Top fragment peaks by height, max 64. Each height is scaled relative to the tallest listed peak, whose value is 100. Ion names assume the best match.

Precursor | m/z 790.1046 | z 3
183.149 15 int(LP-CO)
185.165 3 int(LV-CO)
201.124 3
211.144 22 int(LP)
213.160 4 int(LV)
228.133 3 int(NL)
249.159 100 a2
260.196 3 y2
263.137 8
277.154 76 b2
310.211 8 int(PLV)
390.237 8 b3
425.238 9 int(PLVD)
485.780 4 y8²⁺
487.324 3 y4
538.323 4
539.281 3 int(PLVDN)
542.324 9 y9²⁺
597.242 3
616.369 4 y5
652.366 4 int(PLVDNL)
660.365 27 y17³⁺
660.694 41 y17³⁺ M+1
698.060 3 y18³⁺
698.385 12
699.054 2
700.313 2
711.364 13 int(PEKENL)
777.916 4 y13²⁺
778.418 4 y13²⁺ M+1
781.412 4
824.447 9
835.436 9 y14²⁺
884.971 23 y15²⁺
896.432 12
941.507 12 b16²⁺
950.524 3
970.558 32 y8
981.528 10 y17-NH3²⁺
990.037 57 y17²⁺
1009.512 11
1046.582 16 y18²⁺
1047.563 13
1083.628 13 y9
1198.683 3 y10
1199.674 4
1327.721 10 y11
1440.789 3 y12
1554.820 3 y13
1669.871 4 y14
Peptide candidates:
  YILPLVDNLEDLPEKENLIK - almost certain, 99%
Precursor error: -0.7 ppm; Intensity explained: 86%; Taxon: Nezara viridula; Precursor neutral mass: 2367.292 Da; Residues the ladder does not order: Y1-I2, P4-L5, P13-K15, N17-L18, I19-K20

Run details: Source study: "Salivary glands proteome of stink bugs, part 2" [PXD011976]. Source species: Nezara viridula. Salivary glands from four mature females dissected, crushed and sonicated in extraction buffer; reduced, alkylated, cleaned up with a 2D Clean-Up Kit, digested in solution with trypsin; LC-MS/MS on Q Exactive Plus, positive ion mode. Sample details: material: salivary glands; sex and stage: mature female; extract: soluble protein extract, trypsin digest. Proteins were proteolysed with trypsin. Recorded on Q Exactive Plus.